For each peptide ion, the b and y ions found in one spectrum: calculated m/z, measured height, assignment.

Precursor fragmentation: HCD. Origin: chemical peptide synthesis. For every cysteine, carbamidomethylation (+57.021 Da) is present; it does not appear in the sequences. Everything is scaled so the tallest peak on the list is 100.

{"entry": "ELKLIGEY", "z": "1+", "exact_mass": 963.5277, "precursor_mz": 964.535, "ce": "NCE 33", "peaks": {"243.134": [8, "b2"],"368.145": [5, "y3"],"371.229": [35, "b3"],"481.229": [4, "y4"],"484.313": [100, "b4"],"597.397": [44, "b5"],"654.419": [8, "b6"],"722.408": [15, "y6"],"783.461": [11, "b7"]}}

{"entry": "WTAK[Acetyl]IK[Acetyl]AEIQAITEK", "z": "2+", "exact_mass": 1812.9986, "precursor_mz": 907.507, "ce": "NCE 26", "peaks": {"147.113": [5, "y1"],"276.155": [5, "y2"],"288.134": [11, "b2"],"359.171": [3, "b3"],"377.203": [43, "y3"],"490.287": [11, "y4"],"529.277": [38, "b4"],"561.324": [16, "y5"],"586.830": [2, "y10(2+)"],"627.348": [2, "b10(2+)"],"642.361": [23, "b5"],"643.372": [8, "y11(2+)"],"662.867": [4, "b11(2+)"],"689.383": [18, "y6"],"719.409": [1, "b12(2+)"],"728.424": [28, "y12(2+)"],"763.943": [23, "y13(2+)"],"802.467": [16, "y7"],"812.466": [14, "b6"],"814.467": [4, "y14(2+)"],"883.504": [8, "b7"],"931.509": [30, "y8"],"1002.547": [68, "y9"],"1012.546": [7, "b8"],"1125.630": [7, "b9"],"1172.652": [100, "y10"],"1253.689": [4, "b10"],"1285.736": [61, "y11"],"1324.726": [7, "b11"],"1437.810": [5, "b12"],"1455.842": [13, "y12"],"1526.879": [14, "y13"],"1627.927": [2, "y14"]}}

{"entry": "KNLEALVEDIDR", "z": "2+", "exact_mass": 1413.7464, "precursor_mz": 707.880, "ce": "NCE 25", "peaks": {"175.119": [50, "y1"],"356.229": [25, "b3"],"403.230": [50, "y3"],"485.272": [25, "b4"],"556.309": [25, "b5"],"647.299": [50, "y5"],"669.393": [25, "b6"],"746.368": [75, "y6"],"859.452": [75, "y7"],"930.489": [100, "y8"],"1012.531": [25, "b9"],"1059.532": [50, "y9"],"1172.616": [50, "y10"],"1286.659": [75, "y11"]}}

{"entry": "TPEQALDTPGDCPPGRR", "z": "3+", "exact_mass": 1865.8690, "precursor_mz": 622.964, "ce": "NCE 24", "peaks": {"199.108": [23, "b2"],"328.150": [15, "b3"],"371.693": [69, "y6(2+)"],"456.209": [15, "b4"],"506.243": [23, "y9(2+)"],"527.246": [15, "b5"],"556.767": [77, "y10(2+)"],"614.280": [69, "y11(2+)"],"670.822": [62, "y12(2+)"],"706.341": [100, "y13(2+)"],"755.357": [23, "b7"],"770.370": [69, "y14(2+)"],"834.892": [77, "y15(2+)"],"883.418": [15, "y16(2+)"]}}